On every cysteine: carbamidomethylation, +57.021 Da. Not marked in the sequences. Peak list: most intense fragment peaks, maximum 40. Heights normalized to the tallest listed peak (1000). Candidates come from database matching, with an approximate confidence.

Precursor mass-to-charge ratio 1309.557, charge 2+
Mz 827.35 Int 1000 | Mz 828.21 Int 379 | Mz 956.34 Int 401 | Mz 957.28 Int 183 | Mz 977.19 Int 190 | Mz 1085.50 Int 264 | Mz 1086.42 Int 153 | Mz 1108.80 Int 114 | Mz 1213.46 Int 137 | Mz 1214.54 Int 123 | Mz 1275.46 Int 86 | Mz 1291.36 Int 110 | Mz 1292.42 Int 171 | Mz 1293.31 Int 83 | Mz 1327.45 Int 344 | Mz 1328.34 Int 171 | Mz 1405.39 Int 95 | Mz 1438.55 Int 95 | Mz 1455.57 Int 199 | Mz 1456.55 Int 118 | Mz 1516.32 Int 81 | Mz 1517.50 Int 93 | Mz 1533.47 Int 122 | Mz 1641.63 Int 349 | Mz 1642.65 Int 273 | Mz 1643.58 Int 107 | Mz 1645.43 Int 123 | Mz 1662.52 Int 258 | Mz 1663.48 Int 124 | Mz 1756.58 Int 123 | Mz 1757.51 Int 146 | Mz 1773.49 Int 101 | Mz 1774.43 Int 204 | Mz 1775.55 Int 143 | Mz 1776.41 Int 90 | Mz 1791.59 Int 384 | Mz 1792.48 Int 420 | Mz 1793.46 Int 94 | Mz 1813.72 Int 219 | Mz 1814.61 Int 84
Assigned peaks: 827.35 is y7, 956.34 is y8 +E, 1085.50 is y9 +E, 1213.46 is y10 +Q, 1327.45 is y11 +N, 1455.57 is y12 +Q, 1641.63 is y13 +W, 1756.58 is y14 +D, 1813.72 is y15 +G, 977.19 is b9, 1291.36 is b11 +WQ, 1405.39 is b12 +N, 1533.47 is b13 +Q, 1662.52 is b14 +E, 1791.59 is b15 +E, 1438.55 is y12-NH3, 1645.43 is b14-NH3, 1773.49 is b15-H2O, 828.21 is y7 iso1, 957.28 is y8 iso1, 1086.42 is y9 iso1, 1214.54 is y10 iso1, 1328.34 is y11 iso1, 1456.55 is y12 iso1, 1642.65 is y13 iso1, 1663.48 is b14 iso1, 1757.51 is y14 iso1, 1792.48 is b15 iso1, 1814.61 is y15 iso1
Leading candidate: LCEGCNAGDWQNQEEPNIVDNR (0.90)
Mods: only the fixed ones
Calculated monoisotopic mass: 2617.0922 Da
Intensity explained: 84%
Bonds covered: 9 of 21
Neutral mass: 2617.099 Da
Residues whose order the peaks leave open: L1-A7, P16-R22

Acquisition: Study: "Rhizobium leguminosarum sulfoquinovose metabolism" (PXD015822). Origin (species): Rhizobium cf. leguminosarum. Experimental condition: material: whole cell lysate; treatment: sulfoquinovose. Cleaved with trypsin. Spectra from LTQ Orbitrap Elite, fragmentation method CID. Fragment m/z values are accurate only to about 0.5.